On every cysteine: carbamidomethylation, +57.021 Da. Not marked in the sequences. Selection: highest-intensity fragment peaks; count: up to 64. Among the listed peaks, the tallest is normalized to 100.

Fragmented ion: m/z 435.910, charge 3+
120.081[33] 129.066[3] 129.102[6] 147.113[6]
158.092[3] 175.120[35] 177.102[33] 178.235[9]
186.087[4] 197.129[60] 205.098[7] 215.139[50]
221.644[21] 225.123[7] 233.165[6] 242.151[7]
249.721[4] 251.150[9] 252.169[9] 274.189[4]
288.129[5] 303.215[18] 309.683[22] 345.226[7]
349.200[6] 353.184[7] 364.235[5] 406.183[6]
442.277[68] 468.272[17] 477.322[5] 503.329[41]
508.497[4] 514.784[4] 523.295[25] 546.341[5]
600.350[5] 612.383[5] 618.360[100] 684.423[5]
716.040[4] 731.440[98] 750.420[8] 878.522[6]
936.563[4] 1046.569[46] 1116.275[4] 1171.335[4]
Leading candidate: ELQGFLDSIKR
P(correct): 99%
Modifications: none; Formula: C58H96N16O18; Calculated mass: 1304.7089 Da; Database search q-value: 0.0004; Order not fixed by the main ion series: E1-Q3, S8-I9
Assigned peaks:
imm(F)	120.081
y1-NH3	158.092
y1	175.120
internal GF-CO	177.102
internal QG	186.087
internal GF	205.098
a2	215.139
b2-H2O	225.123
internal LQ	242.151
y4^2	252.169
y2	303.215
y5^2	309.683
b3-H2O	353.184
y8^2	468.272
y4	503.329
y9-H2O^2	523.295
y5-H2O	600.350
y5	618.360
y6	731.440
y7	878.522
y9-NH3	1046.569

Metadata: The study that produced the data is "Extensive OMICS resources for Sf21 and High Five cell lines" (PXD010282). The study's record names Spodoptera frugiperda and Trichoplusia ni. The sample: strain: High Five; material: cells; extract: tryptic peptides, high pH reversed-phase prefractionated; method: MaxQuant Andromeda peak list, HCD FTMS. Digestion protease: trypsin. Fragments with a clear isotope pattern were recalculated as singly charged ions.